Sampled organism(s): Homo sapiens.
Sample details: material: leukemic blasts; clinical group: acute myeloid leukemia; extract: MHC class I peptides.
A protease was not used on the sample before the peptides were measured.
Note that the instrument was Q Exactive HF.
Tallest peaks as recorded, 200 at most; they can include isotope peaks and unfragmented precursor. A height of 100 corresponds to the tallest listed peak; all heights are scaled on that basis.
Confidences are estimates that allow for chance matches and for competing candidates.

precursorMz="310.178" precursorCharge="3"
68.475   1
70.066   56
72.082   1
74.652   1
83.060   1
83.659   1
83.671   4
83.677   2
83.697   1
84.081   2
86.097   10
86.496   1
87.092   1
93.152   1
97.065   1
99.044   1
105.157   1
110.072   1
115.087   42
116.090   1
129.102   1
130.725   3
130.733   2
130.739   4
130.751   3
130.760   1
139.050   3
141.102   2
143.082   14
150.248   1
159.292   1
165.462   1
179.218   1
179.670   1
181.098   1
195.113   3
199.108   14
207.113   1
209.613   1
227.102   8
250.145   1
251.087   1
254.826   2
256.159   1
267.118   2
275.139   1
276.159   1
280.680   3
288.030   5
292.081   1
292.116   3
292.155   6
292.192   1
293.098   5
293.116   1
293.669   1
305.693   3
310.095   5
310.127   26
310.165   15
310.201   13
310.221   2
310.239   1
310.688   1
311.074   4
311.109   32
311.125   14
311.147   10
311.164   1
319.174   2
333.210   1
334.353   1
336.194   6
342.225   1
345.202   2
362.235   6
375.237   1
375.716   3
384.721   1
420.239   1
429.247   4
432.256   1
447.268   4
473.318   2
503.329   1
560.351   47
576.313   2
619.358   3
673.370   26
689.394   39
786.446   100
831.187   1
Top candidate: AAPEGKRSL (confidence 99%)
Formula: C39H69N13O13 | Calculated mass: 927.5138 Da | Taxon: Homo sapiens | Observed mass: 927.512 Da | Residues the ladder does not order: R7-L9
Peaks accounted for: 70.07 imm(P), 84.08 imm(K-NH3), 86.10 imm(L/I), 115.09 a(2), 116.09 a(2) 13C, 143.08 b(2), 199.11 int. PE-CO, 227.10 int. PE, 280.68 y(5)++, 336.19 y(6)-H2O++, 342.23 int. GKR, 345.20 y(6)++, 375.24 y(3), 384.72 y(7)-H2O++, 420.24 y(8)-H2O++, 429.25 y(8)++, 503.33 y(4), 560.35 y(5), 689.39 y(6), 786.45 y(7)